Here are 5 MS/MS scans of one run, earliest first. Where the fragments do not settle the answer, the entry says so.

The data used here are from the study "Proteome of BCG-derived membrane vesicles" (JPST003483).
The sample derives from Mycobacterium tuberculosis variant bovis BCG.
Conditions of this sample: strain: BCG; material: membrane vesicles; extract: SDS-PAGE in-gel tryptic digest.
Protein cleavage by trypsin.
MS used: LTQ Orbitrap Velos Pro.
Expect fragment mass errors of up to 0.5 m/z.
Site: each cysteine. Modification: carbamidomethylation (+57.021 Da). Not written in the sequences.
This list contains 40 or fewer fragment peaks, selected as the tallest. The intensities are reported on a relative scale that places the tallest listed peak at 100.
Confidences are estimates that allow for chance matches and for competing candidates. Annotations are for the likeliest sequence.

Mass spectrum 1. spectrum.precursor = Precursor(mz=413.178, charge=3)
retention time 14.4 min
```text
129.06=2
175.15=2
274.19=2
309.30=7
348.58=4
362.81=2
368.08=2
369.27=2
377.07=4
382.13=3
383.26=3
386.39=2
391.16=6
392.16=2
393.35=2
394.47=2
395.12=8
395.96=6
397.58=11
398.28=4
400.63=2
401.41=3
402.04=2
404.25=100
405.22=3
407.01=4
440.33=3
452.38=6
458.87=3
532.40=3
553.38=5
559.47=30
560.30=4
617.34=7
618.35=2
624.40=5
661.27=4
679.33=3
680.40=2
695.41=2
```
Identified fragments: no ion series assigned
Best match: none found
Observed mass: 1236.512 Da

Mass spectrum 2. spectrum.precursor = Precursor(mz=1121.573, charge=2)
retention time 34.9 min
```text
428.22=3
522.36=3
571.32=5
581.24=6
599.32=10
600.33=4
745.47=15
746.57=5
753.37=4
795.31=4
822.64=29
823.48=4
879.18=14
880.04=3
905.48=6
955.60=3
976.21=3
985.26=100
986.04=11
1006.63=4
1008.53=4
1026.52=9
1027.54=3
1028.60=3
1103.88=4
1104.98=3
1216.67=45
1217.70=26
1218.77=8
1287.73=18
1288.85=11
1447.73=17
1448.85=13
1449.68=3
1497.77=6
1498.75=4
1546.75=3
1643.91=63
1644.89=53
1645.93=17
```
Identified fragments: no ion series assigned
Best match: unassigned
Observed mass: 2241.131 Da

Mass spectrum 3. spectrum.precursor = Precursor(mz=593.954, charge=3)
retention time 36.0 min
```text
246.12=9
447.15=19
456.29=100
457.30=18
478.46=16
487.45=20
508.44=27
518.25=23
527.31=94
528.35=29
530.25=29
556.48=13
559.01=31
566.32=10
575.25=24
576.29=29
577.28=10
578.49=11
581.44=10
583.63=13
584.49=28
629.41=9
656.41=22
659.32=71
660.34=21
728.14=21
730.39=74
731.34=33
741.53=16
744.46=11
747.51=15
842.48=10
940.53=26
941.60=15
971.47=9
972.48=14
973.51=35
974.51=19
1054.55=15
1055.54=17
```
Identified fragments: no ion series assigned
Best match: unknown
Observed mass: 1778.840 Da

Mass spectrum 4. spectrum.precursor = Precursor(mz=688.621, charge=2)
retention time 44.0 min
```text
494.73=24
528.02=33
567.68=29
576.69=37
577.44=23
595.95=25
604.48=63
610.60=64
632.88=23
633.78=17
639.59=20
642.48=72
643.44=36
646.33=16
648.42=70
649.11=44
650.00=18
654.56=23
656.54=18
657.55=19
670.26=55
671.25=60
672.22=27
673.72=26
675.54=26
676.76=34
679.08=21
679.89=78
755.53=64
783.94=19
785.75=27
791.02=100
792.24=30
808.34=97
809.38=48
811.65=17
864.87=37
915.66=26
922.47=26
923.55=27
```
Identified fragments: no ion series assigned
Best match: no reliable match
Observed mass: 1375.227 Da

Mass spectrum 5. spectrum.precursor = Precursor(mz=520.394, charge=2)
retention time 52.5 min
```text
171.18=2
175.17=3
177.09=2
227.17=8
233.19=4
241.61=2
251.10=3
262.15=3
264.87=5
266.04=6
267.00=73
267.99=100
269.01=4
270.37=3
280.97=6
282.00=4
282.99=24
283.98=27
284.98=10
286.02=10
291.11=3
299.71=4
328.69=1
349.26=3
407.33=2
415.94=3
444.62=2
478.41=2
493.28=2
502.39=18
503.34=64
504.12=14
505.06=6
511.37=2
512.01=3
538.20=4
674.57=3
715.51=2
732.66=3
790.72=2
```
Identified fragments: no ion series assigned
Best match: no confident match
Observed mass: 1038.773 Da